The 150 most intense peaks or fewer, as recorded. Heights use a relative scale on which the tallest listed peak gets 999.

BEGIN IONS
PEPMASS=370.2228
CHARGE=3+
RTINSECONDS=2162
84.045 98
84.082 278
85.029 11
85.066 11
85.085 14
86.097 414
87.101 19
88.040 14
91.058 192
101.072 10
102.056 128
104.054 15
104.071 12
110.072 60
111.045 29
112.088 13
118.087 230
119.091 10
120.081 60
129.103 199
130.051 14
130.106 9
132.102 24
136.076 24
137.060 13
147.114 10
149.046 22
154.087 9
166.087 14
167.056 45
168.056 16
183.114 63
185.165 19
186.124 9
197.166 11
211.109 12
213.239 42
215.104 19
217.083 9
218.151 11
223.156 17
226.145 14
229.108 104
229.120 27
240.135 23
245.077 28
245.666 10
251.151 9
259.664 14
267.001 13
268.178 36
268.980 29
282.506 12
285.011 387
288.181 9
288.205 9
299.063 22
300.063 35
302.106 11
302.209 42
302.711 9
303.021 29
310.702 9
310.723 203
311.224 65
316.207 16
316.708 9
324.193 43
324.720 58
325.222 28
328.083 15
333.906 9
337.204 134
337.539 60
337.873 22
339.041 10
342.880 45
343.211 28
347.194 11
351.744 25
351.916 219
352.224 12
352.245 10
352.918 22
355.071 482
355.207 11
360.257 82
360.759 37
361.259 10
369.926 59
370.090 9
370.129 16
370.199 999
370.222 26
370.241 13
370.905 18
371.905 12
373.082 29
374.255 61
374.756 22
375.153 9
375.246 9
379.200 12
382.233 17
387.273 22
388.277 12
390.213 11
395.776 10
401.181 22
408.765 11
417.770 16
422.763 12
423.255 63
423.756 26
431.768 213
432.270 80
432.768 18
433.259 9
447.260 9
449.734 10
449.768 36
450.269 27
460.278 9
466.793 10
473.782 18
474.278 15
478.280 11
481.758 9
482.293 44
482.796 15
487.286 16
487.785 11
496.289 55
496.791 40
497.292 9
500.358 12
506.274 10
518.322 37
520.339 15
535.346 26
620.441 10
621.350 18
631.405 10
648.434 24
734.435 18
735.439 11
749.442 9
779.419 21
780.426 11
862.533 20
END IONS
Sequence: KLRHIVDEV [99%]
Modifications: none | Calculated monoisotopic mass: 1107.6400 Da | Mass error: +5.9 ppm | Matched intensity: 31% | Cleavages seen: 5 of 8 | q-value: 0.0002 | From protein: 116 kDa U5 small nuclear ribonucleoprotein component (EFTUD2, Q15029) | Taxon: Homo sapiens | Residues whose order the peaks leave open: K1-H4
Labelled peaks: 84.045 imm. E-H2O; 84.082 imm. K-NH3; 85.085 imm. K-NH3 13C; 86.097 imm. L/I; 87.101 imm. L/I 13C; 88.040 imm. D; 102.056 imm. E; 110.072 imm. H; 112.088 imm. R-NH3; 118.087 y1; 119.091 y1 13C; 229.120 y2-H2O; 259.664 b4-NH3++; 268.178 b4++; 316.207 b5-NH3++; 316.708 b5-NH3++ 13C; 324.720 b5++; 325.222 b5++ 13C; 370.222 p+++; 374.255 b6++; 374.756 b6++ 13C; 422.763 b7-H2O++; 423.255 b7-NH3++; 423.756 b7-NH3++ 13C; 431.768 b7++; 432.270 b7++ 13C; 432.768 b7++ 13C2; 487.286 b8-H2O++; 487.785 b8-H2O++ 13C; 496.289 b8++; 496.791 b8++ 13C; 497.292 b8++ 13C2; 518.322 b4-NH3; 520.339 LRHI internal; 535.346 b4; 620.441 a5; 631.405 b5-NH3; 648.434 b5; 862.533 b7

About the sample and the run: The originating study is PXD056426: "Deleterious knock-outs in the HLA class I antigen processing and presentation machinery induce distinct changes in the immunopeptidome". Sample from Homo sapiens. Sample details: strain: HAP1; material: cultured cells; extract: HLA class I immunopeptides (W6/32 immunoprecipitation). Protease treatment was omitted before the peptides were measured. Acquisition details: instrument Q Exactive HF, fragmentation HCD.